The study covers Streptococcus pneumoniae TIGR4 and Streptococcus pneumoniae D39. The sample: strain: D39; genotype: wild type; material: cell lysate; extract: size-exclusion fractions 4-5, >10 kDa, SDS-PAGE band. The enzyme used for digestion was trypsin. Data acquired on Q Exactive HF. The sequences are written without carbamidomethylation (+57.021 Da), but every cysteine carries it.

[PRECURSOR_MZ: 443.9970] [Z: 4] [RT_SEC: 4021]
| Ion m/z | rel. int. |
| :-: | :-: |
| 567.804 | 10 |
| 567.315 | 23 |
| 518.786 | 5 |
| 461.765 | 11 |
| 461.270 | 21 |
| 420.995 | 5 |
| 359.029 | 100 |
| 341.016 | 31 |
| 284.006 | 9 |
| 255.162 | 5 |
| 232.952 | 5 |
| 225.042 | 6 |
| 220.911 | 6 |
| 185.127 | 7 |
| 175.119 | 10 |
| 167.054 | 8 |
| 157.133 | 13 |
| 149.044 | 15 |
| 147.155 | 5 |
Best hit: ALLQVDPDFRDSLKR (prob. 0.90)
Modifications: none
Precursor error: +0.5 ppm
Share of listed intensity explained: 27%
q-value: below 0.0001
Source protein: Small ribosomal subunit protein uS9 (rpsI, Q04MF5)
Residues: 86-100
Protein's organism: Streptococcus pneumoniae
Annotated peaks:
  567.315 y(9)(2+)
  461.270 y(7)(2+)
  157.133 a(2)
  175.119 y(1)
  185.127 b(2)
  518.786 y(8)(2+)